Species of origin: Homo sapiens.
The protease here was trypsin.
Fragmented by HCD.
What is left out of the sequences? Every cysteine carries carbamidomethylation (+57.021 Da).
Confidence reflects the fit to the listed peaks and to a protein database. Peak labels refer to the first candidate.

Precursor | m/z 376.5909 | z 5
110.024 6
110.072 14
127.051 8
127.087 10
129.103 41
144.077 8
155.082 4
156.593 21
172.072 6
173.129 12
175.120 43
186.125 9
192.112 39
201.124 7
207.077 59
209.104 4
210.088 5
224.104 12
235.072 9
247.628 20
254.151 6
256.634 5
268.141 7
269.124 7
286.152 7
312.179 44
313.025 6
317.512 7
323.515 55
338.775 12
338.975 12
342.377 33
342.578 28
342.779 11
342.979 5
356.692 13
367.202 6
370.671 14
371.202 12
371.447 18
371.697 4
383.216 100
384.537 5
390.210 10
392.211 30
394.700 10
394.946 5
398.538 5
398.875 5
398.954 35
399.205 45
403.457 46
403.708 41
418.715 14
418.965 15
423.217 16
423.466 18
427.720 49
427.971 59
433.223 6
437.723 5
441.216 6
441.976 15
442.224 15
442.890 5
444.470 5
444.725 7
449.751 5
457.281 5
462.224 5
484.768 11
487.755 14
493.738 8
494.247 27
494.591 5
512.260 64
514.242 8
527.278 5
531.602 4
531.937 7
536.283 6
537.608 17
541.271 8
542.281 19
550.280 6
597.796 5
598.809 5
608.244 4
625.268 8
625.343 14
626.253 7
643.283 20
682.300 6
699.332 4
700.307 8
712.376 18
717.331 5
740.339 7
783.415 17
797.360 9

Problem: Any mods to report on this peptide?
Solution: No, none.

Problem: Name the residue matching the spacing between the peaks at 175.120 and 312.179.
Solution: Observed difference: 137.059. Matching residue: histidine (H). Residue mass: 137.059.

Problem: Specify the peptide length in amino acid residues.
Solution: Length: 18 residues.

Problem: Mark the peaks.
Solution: 175.120 is y1 +R; 312.179 is y2 +H; 156.593 is y2++; 383.216 is y3 +A; 192.112 is y3++; 512.260 is y4 +E; 256.634 is y4++; 625.343 is y5 +L; 712.376 is y6 +S; 356.692 is y6++; 783.415 is y7 +A; 392.211 is y7++; 484.768 is y9++ +GK; 323.515 is y9+++; 542.281 is y10++ +D; 494.591 is y14+++; 537.608 is y15+++ +E; 342.377 is y16^5 +P; 172.072 is b2 +NG; 269.124 is b3 +P; 494.247 is y4-H2O; 247.628 is y4-H2O++; 597.796 is y11-NH3++; 144.077 is a2; 110.072 is immonium H; 342.578 is y16^5 isotope; 342.779 is y16^5 2nd isotope; 342.979 is y16^5 3rd isotope

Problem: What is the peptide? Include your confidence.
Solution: NGPERGGQDGKASLEAHR - 0.99